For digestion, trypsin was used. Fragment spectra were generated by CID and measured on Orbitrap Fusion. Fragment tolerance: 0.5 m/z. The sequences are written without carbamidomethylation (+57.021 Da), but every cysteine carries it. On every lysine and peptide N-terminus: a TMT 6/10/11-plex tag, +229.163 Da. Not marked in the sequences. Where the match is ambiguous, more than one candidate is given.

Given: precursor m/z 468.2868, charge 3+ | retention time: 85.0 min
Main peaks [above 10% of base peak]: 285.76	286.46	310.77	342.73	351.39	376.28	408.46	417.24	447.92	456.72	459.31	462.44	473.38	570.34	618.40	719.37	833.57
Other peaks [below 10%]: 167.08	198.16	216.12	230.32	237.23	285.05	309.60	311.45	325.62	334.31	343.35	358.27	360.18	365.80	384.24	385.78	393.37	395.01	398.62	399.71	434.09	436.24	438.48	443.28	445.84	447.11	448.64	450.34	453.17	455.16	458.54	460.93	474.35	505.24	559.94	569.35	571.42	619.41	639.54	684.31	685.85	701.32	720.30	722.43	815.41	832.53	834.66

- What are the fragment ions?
  y1 376.28, y2 473.38, y3 570.34, y3^2+ 285.76, y4^2+ 342.73, y5^2+ 393.37, b3 618.40, b4 719.37, b4^2+ 360.18, b5 833.57, b5^2+ 417.24, b4-H2O^2+ 351.39, b5-H2O^2+ 408.46, b6-H2O^2+ 456.72, p-H2O^3+ 462.44, y2 13C 474.35, y3 13C 571.42, b3 13C 619.41, b4 13C 720.30, b5 13C 834.66

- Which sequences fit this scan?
  QFLTNPPK - 99%